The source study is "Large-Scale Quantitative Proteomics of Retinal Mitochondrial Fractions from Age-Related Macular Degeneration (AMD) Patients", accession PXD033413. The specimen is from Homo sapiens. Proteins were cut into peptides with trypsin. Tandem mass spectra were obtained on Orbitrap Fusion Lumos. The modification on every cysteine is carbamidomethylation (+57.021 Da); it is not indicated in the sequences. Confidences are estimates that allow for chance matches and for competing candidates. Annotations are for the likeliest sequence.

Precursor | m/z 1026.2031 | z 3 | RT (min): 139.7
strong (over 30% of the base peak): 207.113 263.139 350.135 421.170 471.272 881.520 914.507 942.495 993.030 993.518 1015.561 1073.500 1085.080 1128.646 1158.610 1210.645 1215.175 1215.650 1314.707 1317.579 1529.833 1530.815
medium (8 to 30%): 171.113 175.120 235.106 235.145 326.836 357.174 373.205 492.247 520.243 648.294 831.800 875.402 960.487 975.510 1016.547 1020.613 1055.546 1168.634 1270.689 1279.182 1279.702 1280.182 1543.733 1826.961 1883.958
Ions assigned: 175.120 is y1, 914.507 is y8, 1015.561 is y9, 1128.646 is y10, 1314.707 is y12, 1529.833 is y14, 1826.961 is y17, 1883.958 is y18, 942.495 is y18 2+, 993.030 is y19 2+, 1085.080 is y21 2+, 1158.610 is y22 2+, 1215.175 is y23 2+, 1279.182 is y24 2+, 235.106 is b2, 350.135 is b3, 421.170 is b4, 520.243 is b5, 648.294 is b6, 1270.689 is y24-NH3 2+, 207.113 is a2, 492.247 is a5, 171.113 is internal AV
Proposed sequence: AYDAVQLFALTGPAESKGEITPELLGVMR (very strong)
PTMs: none
Error: -2.5 ppm
Order not fixed by the main ion series: A1-Y2, A9-L10, P13-E15, S16-K17, G18-E19, P22-M28